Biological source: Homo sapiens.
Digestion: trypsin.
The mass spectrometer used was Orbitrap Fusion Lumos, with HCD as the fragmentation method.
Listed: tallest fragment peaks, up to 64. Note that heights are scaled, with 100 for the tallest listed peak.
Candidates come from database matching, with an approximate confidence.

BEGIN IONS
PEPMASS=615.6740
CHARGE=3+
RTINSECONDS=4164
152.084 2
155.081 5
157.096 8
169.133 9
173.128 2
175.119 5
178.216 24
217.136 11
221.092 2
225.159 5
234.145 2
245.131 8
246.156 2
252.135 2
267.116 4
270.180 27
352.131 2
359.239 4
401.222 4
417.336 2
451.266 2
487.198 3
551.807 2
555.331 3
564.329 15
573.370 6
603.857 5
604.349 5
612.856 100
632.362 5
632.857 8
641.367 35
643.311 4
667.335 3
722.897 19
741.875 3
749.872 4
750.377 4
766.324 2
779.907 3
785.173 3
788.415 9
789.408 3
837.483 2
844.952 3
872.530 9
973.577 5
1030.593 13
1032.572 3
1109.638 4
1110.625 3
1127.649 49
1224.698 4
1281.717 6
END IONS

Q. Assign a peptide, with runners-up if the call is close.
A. GVLMYGPPGTGK(gg)TLLAR
Probability correct: 0.99
Other contenders: none found

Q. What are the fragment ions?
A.
  175.119 y1
  246.156 y2
  359.239 y3
  573.370 y5
  872.530 y7
  973.577 y8
  1030.593 y9
  1127.649 y10
  564.329 y10²⁺
  1224.698 y11
  612.856 y11²⁺
  1281.717 y12
  641.367 y12²⁺
  722.897 y13²⁺
  788.415 y14²⁺
  844.952 y15²⁺
  157.096 b2
  270.180 b3
  401.222 b4
  1109.638 y10-H2O
  1110.625 y10-NH3
  603.857 y11-H2O²⁺
  632.362 y12-H2O²⁺
  632.857 y12-NH3²⁺
  779.907 y14-NH3²⁺
  155.081 int(GP)
  217.136 int(LM-CO)
  221.092 int(YG)
  245.131 int(LM)
  252.135 int(GPP)
  352.131 int(MYG)

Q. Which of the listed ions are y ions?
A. y1, y2, y3, y5, y7, y8, y9, y10, y11, y12, y13, y14 and y15.